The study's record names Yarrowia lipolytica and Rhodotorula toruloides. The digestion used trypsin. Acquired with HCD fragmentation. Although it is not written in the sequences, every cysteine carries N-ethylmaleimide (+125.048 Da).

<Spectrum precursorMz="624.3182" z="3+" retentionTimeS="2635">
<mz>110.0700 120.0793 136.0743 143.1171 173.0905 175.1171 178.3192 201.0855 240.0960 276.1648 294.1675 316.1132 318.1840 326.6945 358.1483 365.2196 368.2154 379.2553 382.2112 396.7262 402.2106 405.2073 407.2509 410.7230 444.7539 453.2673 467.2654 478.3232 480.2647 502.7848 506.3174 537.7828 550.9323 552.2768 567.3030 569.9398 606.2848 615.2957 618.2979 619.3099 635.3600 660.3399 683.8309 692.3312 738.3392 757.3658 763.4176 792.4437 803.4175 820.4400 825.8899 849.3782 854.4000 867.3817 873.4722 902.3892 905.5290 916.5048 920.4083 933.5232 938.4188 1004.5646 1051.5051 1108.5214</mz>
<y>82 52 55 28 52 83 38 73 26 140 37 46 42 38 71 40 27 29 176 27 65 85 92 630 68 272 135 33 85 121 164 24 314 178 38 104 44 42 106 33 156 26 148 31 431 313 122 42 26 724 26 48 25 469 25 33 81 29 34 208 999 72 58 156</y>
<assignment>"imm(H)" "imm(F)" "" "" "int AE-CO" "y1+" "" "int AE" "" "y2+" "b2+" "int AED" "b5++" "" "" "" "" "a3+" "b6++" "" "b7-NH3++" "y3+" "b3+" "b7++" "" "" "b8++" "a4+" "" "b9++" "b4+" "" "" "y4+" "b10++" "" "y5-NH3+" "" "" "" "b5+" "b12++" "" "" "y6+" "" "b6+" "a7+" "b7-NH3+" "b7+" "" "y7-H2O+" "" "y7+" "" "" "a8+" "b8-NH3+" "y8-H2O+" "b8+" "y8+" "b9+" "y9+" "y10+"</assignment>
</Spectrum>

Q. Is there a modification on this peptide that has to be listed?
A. No reportable modification.

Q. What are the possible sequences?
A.
#1 RHLVEQGIAEDAFETR (confidence 0.99)

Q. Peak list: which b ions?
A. b2, b3, b4, b5, b6, b7, b8, b9, b10 and b12.

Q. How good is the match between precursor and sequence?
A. That is an error of -0.3 ppm, since the calculated m/z is 624.3184.

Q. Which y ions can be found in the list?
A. y1, y2, y3, y4, y6, y7, y8, y9 and y10.